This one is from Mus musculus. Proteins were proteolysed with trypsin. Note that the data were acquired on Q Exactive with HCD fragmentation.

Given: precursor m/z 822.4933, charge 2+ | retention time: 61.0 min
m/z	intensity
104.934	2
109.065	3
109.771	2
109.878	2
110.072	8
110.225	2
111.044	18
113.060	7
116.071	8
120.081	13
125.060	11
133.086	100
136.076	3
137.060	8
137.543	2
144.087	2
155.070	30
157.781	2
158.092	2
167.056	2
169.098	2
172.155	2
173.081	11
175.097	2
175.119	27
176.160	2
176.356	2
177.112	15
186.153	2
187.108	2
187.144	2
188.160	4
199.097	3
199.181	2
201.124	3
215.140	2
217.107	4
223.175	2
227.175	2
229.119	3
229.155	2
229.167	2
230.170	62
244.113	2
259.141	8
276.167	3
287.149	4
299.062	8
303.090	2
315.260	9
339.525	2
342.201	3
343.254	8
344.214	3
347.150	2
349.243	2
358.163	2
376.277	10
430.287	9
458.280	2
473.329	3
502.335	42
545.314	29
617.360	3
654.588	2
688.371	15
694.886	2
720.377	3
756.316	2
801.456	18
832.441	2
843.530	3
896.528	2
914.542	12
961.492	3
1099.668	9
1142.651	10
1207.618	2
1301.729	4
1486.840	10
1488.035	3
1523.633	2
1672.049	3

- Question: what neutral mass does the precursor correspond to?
  Result 1642.972 Da; calc: (m/z − 1.00728) × 2.

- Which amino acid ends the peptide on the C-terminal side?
  R (arginine).

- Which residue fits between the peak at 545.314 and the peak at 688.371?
  Subtraction gives 143.057, which matches the residue mass of glutamate (E) with methylation (143.058).

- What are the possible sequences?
  1) [TMT6plex]-LSDE[Methyl]ILIDILTR - good, 90%

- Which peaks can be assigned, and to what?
  158.092  y1-NH3
175.119  y1
230.170  tag ion
259.141  y2-NH3
276.167  y2
315.260  a1
342.201  internal LID
343.254  b1
430.287  b2
502.335  y4
545.314  b3
617.360  y5
688.371  b4
801.456  b5
843.530  y7
896.528  b6-H2O
914.542  b6
1099.668  y9
1142.651  b8
1301.729  y11

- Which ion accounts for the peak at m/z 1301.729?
  m/z 1301.729 is identified as y11, representing the last 11 residues (SDEILIDILTR), charge 1+.

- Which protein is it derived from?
  Hexokinase-1 (Hk1, P17710), residues 87 to 98.

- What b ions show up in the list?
  b1, b2, b3, b4, b5, b6 and b8.